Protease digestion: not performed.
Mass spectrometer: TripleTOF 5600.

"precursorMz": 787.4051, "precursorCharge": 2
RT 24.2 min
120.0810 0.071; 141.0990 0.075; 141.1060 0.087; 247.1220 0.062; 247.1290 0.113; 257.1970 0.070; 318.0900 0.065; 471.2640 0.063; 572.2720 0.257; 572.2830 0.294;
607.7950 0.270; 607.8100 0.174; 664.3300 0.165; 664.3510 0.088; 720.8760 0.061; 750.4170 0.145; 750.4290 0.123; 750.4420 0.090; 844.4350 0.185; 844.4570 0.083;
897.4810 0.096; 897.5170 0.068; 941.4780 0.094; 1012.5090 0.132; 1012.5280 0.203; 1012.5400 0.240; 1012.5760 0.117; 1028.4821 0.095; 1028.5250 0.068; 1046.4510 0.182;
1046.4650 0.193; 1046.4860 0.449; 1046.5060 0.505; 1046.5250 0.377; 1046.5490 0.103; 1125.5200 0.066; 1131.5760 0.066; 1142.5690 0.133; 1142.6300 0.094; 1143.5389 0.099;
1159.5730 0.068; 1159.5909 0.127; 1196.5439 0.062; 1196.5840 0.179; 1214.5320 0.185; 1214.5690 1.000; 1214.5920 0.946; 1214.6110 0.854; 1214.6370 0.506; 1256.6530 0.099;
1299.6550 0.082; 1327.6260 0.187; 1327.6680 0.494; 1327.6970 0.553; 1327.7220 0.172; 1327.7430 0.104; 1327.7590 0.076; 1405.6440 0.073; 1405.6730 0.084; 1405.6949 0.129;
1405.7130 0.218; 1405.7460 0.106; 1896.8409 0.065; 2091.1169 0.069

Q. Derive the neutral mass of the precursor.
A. The expression (m/z − 1.00728) × 2 evaluates to 1572.796 Da.

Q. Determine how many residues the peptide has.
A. Residues: 14.

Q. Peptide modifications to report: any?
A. The answer is no.

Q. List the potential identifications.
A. APPNRTIFDSDLID - almost certain

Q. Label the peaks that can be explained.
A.
1214.5690	b11
1327.6680	b12
607.7950	b11++
1012.5280	b9
1196.5840	b11-H2O
664.3300	b12++
1405.6949	y12
750.4290	b7
247.1290	y2
897.4810	b8
1299.6550	a12
141.0990	a2
120.0810	Imm-F
318.0900	internal-DSD
720.8760	b13++

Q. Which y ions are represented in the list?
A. y2 and y12.

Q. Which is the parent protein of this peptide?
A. Low-density lipoprotein receptor class A domain-containing protein 4 (LDLRAD4, O15165), residues 207 to 220.

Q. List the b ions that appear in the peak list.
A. b7, b8, b9, b11, b12 and b13.